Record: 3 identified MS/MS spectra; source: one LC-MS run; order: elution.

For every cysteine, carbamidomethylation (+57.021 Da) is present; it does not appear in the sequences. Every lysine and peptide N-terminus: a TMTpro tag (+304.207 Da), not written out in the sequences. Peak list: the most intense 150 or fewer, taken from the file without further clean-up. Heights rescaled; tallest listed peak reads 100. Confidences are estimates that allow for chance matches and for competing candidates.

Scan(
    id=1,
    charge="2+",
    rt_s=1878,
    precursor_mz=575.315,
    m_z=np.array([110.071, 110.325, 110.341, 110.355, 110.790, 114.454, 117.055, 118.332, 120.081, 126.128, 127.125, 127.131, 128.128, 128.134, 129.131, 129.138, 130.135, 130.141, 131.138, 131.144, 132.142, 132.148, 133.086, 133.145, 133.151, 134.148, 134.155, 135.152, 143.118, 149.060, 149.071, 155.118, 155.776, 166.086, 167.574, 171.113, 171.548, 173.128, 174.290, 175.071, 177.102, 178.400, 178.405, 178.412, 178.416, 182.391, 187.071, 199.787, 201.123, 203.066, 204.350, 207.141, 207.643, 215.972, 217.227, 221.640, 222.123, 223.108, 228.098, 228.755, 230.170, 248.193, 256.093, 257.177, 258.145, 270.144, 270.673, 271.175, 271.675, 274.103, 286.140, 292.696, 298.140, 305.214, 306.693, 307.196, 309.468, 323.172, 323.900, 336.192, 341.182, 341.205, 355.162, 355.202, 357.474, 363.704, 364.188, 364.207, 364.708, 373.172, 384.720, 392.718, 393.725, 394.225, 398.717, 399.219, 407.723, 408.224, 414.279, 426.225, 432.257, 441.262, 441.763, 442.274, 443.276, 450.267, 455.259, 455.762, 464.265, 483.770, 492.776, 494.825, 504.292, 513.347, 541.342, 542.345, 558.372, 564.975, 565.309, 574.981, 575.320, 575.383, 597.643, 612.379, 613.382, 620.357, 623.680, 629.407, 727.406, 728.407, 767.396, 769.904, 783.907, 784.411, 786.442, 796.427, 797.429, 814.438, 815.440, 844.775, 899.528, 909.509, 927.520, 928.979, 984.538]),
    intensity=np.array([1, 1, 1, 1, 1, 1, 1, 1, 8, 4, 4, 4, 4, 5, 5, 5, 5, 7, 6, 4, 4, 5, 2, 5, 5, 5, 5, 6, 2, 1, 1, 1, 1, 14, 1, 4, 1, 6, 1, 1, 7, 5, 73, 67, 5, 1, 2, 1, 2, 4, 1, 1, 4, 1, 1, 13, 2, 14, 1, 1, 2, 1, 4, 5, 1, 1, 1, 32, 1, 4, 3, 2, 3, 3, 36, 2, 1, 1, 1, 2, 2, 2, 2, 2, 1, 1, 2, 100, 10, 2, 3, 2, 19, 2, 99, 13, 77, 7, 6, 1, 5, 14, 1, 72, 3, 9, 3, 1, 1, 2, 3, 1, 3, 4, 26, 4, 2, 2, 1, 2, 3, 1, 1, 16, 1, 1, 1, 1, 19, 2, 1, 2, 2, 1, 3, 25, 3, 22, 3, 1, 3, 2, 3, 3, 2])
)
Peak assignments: 166.086 is y1 +F, 223.108 is y2 +G, 336.192 is y3 +I, 442.274 is b1 +H, 541.342 is b2 +V, 612.379 is b3 +A, 727.406 is b4 +D, 364.207 is b4(2+), 814.438 is b5 +S, 407.723 is b5(2+), 927.520 is b6 +I, 464.265 is b6(2+), 984.538 is b7 +G, 492.776 is b7(2+), 355.202 is b4-18(2+), 796.427 is b5-18, 398.717 is b5-18(2+), 909.509 is b6-18, 455.259 is b6-18(2+), 483.770 is b7-18(2+), 414.279 is a1, 513.347 is a2, 786.442 is a5, 899.528 is a6, 143.118 is internal VA-28, 171.113 is internal VA, 173.128 is internal SI-28, 175.071 is internal DS-28, 187.071 is internal AD, 201.123 is internal SI, 203.066 is internal DS, 256.093 is internal ADS-18, 258.145 is internal SIG, 274.103 is internal ADS, 286.140 is internal VAD, 373.172 is internal VADS, 110.071 is H immonium, 120.081 is F immonium, 305.214 is whole tag, 126.128 is tag reporter, 127.125 is tag reporter, 127.131 is tag reporter, 128.128 is tag reporter, 128.134 is tag reporter, 129.131 is tag reporter, 129.138 is tag reporter, 130.135 is tag reporter, 130.141 is tag reporter, 131.138 is tag reporter, 131.144 is tag reporter, 132.142 is tag reporter, 132.148 is tag reporter, 133.145 is tag reporter, 133.151 is tag reporter, 134.148 is tag reporter, 134.155 is tag reporter, 135.152 is tag reporter, 364.708 is b4(2+)+i, 399.219 is b5-18(2+)+i, 408.224 is b5(2+)+i, 443.276 is b1+i, 455.762 is b6-18(2+)+i, 542.345 is b2+i, 613.382 is b3+i, 728.407 is b4+i, 797.429 is b5-18+i, 815.440 is b5+i
Match: HVADSIGF, 99%
Formula: C46[13C]7H81N11[15N]2O15 | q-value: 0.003 | Protein: Integrin alpha-5 (ITGA5, P08648)

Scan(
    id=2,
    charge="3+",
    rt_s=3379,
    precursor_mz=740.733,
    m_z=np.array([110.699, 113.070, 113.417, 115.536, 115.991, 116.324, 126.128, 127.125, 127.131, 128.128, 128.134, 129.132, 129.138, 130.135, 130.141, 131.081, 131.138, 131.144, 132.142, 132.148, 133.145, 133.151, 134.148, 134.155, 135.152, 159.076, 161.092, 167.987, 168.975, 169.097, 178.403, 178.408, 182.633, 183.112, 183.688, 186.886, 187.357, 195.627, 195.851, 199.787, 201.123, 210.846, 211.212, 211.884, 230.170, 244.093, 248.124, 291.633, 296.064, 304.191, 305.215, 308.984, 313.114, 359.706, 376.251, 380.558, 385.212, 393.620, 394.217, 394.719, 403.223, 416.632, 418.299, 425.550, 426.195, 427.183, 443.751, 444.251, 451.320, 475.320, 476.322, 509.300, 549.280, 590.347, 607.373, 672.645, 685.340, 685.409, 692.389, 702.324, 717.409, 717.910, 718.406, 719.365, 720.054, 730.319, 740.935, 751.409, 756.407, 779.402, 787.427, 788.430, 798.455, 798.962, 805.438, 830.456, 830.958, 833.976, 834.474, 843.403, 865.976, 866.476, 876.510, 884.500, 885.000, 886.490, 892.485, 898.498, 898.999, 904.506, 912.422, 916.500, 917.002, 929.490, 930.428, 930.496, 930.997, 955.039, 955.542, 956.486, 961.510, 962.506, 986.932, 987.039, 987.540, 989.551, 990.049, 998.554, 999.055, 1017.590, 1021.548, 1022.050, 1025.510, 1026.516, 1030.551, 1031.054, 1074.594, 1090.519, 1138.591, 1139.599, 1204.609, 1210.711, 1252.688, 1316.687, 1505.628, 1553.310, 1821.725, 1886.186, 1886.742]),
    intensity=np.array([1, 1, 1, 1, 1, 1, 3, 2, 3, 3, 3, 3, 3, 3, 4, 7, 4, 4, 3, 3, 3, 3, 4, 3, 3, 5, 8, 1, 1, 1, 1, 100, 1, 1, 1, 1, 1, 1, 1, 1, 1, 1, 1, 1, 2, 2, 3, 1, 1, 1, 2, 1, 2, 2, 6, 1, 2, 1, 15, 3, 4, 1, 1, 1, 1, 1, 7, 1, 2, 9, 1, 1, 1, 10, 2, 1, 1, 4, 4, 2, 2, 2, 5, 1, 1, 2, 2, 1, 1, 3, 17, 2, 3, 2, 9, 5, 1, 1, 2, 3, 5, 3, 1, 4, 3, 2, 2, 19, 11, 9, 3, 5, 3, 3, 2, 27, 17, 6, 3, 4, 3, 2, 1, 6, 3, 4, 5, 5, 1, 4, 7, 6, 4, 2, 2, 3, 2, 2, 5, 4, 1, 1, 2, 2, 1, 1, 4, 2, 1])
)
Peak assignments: 161.092 is y2 +AA, 248.124 is y3 +S, 1090.519 is y10, 1316.687 is y12 +LL, 376.251 is b1 +A, 475.320 is b2 +V, 590.347 is b3 +D, 718.406 is b4 +Q, 805.438 is b5 +S, 904.506 is b6 +V, 1017.590 is b7 +L, 717.409 is b10(2+) +LM(+15.99)R, 830.456 is b12(2+) +PE, 865.976 is b13(2+) +A, 930.496 is b14(2+) +E, 987.039 is b15(2+) +L, 1030.551 is b16(2+) +S, 1026.516 is y10-64, 1139.599 is y11-64, 1252.688 is y12-64, 787.427 is b5-18, 886.490 is b6-18, 1021.548 is b16-18(2+), 876.510 is a6, 427.183 is internal PEAE, 305.215 is whole tag, 126.128 is tag reporter, 127.125 is tag reporter, 127.131 is tag reporter, 128.128 is tag reporter, 128.134 is tag reporter, 129.132 is tag reporter, 129.138 is tag reporter, 130.135 is tag reporter, 130.141 is tag reporter, 131.138 is tag reporter, 131.144 is tag reporter, 132.142 is tag reporter, 132.148 is tag reporter, 133.145 is tag reporter, 133.151 is tag reporter, 134.148 is tag reporter, 134.155 is tag reporter, 135.152 is tag reporter, 476.322 is b2+i, 717.910 is b10(2+)+i, 788.430 is b5-18+i, 830.958 is b12(2+)+i, 866.476 is b13(2+)+i, 930.997 is b14(2+)+i, 987.540 is b15(2+)+i, 1022.050 is b16-18(2+)+i, 1031.054 is b16(2+)+i
Match: AVDQSVLLM(+15.99)RPEAELSAA, 99%
Formula: C89[13C]7H163N23[15N]2O32S | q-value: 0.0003 | Protein: Alpha-2-macroglobulin (A2M, Q7SIH1)

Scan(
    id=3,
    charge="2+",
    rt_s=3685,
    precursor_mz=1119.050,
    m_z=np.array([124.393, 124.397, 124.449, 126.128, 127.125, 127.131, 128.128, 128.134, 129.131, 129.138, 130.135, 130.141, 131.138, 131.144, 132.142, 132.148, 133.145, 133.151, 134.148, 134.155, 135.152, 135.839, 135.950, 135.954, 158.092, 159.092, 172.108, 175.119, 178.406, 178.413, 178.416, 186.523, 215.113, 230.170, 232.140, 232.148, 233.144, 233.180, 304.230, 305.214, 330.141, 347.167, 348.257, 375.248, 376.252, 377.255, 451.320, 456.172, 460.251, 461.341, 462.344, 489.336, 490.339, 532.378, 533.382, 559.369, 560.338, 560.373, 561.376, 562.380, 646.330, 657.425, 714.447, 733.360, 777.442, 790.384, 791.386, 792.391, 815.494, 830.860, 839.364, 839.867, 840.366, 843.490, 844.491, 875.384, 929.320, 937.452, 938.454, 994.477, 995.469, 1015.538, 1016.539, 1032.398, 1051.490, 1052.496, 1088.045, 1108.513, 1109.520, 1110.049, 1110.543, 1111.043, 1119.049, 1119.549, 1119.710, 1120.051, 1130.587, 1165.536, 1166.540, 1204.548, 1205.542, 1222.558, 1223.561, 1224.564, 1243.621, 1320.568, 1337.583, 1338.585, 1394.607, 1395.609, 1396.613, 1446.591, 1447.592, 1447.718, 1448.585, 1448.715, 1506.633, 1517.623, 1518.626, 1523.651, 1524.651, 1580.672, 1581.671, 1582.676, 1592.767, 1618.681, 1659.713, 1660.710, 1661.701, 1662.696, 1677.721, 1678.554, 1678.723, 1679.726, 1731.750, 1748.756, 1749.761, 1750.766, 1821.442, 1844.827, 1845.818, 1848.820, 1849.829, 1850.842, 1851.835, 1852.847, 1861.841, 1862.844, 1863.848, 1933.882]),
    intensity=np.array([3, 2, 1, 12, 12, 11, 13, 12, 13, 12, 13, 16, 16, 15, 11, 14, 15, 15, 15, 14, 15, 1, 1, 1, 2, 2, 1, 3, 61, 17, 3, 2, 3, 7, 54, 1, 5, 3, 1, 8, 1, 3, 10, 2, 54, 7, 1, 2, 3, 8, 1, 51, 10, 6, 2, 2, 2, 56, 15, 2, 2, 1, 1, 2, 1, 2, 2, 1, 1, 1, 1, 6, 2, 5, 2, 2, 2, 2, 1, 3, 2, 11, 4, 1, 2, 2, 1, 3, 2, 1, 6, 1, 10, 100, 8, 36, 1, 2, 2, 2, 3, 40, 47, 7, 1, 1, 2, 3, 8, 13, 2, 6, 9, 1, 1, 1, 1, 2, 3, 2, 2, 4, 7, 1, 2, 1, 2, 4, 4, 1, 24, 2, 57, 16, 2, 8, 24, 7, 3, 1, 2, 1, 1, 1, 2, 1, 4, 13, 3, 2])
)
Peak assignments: 175.119 is y1 +R, 232.140 is y2 +G, 347.167 is y3 +D, 460.251 is y4 +L, 646.330 is y5 +W, 733.360 is y6 +S, 790.384 is y7 +G, 937.452 is y8 +F, 994.477 is y9 +G, 1051.490 is y10 +G, 1108.513 is y11 +G, 1165.536 is y12 +G, 1222.558 is y13 +G, 1337.583 is y14 +D, 1394.607 is y15 +G, 1523.651 is y16 +E, 1580.672 is y17 +G, 1677.721 is y18 +P, 839.364 is y18(2+), 1748.756 is y19 +A, 1861.841 is y20 +I, 376.252 is b1 +A, 489.336 is b2 +I, 560.373 is b3 +A, 657.425 is b4 +P, 714.447 is b5 +G, 843.490 is b6 +E, 1015.538 is b8 +GD, 1243.621 is b12, 1447.718 is b14 +GF, 158.092 is y1-17, 215.113 is y2-17, 330.141 is y3-17, 1204.548 is y13-18, 1205.542 is y13-17, 1320.568 is y14-17, 1506.633 is y16-17, 1659.713 is y18-18, 1660.710 is y18-17, 830.860 is y18-17(2+), 1844.827 is y20-17, 348.257 is a1, 461.341 is a2, 532.378 is a3, 815.494 is a6, 1110.049 is p-18(2+), 1110.543 is p-17(2+), 1119.049 is p(2+), 456.172 is internal PGEGD, 159.092 is W immonium, 305.214 is whole tag, 126.128 is tag reporter, 127.125 is tag reporter, 127.131 is tag reporter, 128.128 is tag reporter, 128.134 is tag reporter, 129.131 is tag reporter, 129.138 is tag reporter, 130.135 is tag reporter, 130.141 is tag reporter, 131.138 is tag reporter, 131.144 is tag reporter, 132.142 is tag reporter, 132.148 is tag reporter, 133.145 is tag reporter, 133.151 is tag reporter, 134.148 is tag reporter, 134.155 is tag reporter, 135.152 is tag reporter, 233.144 is y2+i, 377.255 is b1+i, 462.344 is a2+i, 490.339 is b2+i, 533.382 is a3+i, 561.376 is b3+i, 562.380 is b3+2i, 844.491 is b6+i, 938.454 is y8+i, 1016.539 is b8+i, 1052.496 is y10+i, 1109.520 is y11+i, 1111.043 is p-17(2+)+i, 1166.540 is y12+i, 1223.561 is y13+i, 1224.564 is y13+2i, 1395.609 is y15+i, 1396.613 is y15+2i, 1448.715 is b14+i, 1524.651 is y16+i, 1661.701 is y18-17+i, 1662.696 is y18-17+2i, 1845.818 is y20-17+i
Match: AIAPGEGDGGGGGFGSWLDGR, 99%
Formula: C91[13C]7H146N26[15N]2O32 | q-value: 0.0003 | Protein: Coiled-coil domain-containing protein 43 (CCDC43, Q96MW1)

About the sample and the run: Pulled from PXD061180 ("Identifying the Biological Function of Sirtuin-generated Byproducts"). The specimen is from Homo sapiens. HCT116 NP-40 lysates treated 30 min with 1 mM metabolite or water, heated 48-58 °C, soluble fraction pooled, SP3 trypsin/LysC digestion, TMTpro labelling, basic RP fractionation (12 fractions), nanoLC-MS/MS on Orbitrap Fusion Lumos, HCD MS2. The sample: strain: HCT116; material: cell lysate; extract: soluble fraction after 48-58 °C heat gradient; multiplexed treatments: water control, O-acetyl-ADP-ribose, ADP-ribose, nicotinamide, NAD, AMP (1 mM each). The digest was prepared with trypsin. Which instrument and fragmentation? Orbitrap Fusion Lumos and HCD.